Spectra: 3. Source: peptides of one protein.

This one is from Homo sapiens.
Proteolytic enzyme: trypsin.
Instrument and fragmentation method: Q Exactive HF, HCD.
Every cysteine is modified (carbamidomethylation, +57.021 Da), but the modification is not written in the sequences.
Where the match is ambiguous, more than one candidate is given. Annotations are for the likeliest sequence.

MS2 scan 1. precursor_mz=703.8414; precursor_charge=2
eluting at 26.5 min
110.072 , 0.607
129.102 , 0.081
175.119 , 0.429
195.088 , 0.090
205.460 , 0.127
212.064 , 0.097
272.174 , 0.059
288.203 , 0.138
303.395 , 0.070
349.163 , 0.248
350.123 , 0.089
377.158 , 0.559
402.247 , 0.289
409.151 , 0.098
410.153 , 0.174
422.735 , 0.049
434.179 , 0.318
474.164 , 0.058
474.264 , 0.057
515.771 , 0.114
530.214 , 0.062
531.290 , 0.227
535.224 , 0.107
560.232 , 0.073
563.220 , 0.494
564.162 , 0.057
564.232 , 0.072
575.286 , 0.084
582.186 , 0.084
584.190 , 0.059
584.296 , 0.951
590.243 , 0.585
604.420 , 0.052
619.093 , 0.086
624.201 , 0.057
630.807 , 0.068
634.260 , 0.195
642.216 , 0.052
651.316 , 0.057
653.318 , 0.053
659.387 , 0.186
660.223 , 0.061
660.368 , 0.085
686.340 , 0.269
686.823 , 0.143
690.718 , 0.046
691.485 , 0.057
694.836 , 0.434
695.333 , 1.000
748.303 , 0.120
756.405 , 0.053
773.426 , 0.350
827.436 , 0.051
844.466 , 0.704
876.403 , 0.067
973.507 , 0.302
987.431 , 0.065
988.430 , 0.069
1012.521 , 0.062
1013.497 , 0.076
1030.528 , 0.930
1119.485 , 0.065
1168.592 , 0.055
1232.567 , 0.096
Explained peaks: y1 at 175.12; y2 at 288.20; y3 at 402.25; y4 at 531.29; y5 at 659.39; y6 at 773.43; y7 at 844.47; y7^2 at 422.74; y8 at 973.51; y9 at 1030.53; y9^2 at 515.77; y10^2 at 584.30; b3 at 377.16; b4 at 434.18; b5 at 563.22; b6 at 634.26; b7 at 748.30; b8 at 876.40; b10 at 1119.49; b11 at 1232.57; y6-NH3 at 756.41; y7-NH3 at 827.44; y9-H2O at 1012.52; y9-NH3 at 1013.50; y10-H2O^2 at 575.29; b9-H2O at 987.43; a3 at 349.16; a5 at 535.22; parent-H2O^2 at 694.84; parent-NH3^2 at 695.33; int(HG) at 195.09; imm H at 110.07; b9-H2O isotope at 988.43
Hits:
#1 [Gln->pyro-Glu]-QQHGEANKENIR	secure, 99%

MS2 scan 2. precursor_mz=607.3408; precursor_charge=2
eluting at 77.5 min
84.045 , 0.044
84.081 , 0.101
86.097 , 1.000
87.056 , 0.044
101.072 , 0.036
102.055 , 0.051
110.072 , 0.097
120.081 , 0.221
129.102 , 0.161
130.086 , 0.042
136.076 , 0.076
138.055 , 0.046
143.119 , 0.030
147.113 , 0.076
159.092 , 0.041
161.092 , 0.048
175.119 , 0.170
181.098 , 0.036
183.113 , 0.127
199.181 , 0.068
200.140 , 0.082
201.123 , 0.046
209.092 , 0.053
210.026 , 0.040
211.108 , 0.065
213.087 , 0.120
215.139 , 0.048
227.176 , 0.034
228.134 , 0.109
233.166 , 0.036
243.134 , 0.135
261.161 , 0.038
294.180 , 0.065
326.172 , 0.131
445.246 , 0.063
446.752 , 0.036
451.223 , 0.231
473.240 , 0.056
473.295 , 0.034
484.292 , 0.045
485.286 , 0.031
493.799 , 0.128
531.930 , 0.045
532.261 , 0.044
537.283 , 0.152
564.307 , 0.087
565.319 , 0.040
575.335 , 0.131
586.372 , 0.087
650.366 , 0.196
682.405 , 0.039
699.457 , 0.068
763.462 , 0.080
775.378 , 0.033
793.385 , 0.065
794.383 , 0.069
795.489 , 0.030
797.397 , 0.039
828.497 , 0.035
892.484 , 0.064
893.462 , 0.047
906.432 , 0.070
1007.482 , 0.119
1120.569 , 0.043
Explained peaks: y1 at 175.12; y4 at 537.28; y5 at 650.37; y6 at 763.46; y7 at 892.48; y7^2 at 446.75; b2 at 209.09; b4 at 451.22; b5 at 564.31; y5-CH4SO at 586.37; y6-CH4SO at 699.46; y7-CH4SO at 828.50; a1 at 84.05; a2 at 181.10; a3 at 294.18; parent-CH4SO^2 at 575.34; imm K-NH3 at 84.08; imm L/I at 86.10; imm Q at 101.07; imm E at 102.06
Hits:
#1 [Gln->pyro-Glu]-QPIELLSM[Oxidation]KR	probable, 90%

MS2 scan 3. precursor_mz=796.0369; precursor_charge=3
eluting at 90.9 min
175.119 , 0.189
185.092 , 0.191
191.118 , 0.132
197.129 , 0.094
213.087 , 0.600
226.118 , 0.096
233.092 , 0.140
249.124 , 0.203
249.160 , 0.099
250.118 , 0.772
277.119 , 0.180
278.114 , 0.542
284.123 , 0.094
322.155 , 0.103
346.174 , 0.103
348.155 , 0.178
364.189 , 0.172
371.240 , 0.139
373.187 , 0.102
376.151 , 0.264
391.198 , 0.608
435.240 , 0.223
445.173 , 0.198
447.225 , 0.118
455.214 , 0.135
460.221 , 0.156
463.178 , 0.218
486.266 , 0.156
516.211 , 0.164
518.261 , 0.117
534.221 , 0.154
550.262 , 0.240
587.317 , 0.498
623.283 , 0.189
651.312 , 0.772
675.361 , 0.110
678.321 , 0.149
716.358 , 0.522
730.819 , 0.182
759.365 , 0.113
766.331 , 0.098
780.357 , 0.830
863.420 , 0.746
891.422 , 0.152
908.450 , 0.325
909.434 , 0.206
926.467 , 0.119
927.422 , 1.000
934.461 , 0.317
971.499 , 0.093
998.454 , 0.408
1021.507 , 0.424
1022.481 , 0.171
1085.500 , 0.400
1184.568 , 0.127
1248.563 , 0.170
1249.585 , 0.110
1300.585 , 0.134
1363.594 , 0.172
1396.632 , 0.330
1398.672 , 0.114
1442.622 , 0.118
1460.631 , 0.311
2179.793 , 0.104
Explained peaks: y1 at 175.12; y2 at 322.16; y3 at 435.24; y4 at 550.26; y5 at 651.31; y6 at 780.36; y7 at 927.42; y8 at 998.45; y9 at 1085.50; y10 at 1248.56; y11 at 1363.59; y12 at 1460.63; y12^2 at 730.82; y13^2 at 766.33; b2 at 278.11; b3 at 391.20; b8 at 926.47; y3-CH4SO at 371.24; y4-CH4SO at 486.27; y5-CH4SO at 587.32; y6-CH4SO at 716.36; y7-CH4SO at 863.42; y7-H2O^2 at 455.21; y8-CH4SO at 934.46; y12-CH4SO at 1396.63; b3-H2O at 373.19; b4-H2O at 460.22; b5-H2O at 623.28; b8-H2O at 908.45; b8-NH3 at 909.43; b13-NH3 at 1442.62; a2 at 250.12; int(PD-CO) at 185.09; int(PD) at 213.09; int(FE-CO) at 249.12; int(FE) at 277.12; int(APD) at 284.12; int(YLS-H2O) at 346.17; int(AFE) at 348.16; int(YLS) at 364.19; int(PDY) at 376.15; int(PDYSA) at 534.22
Hits:
#1 NYLSYLTAPDYSAFETDIM[Oxidation]R	secure, 99%

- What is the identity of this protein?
  Pre-mRNA-splicing factor SPF27 (BCAS2, O75934).

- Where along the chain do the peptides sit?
  NYLSYLTAPDYSAFETDIMR (48-67), QPIELLSMKR (77-86), QQHGEANKENIR (211-222).

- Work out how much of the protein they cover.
  They cover 42 of 225 residues (19%).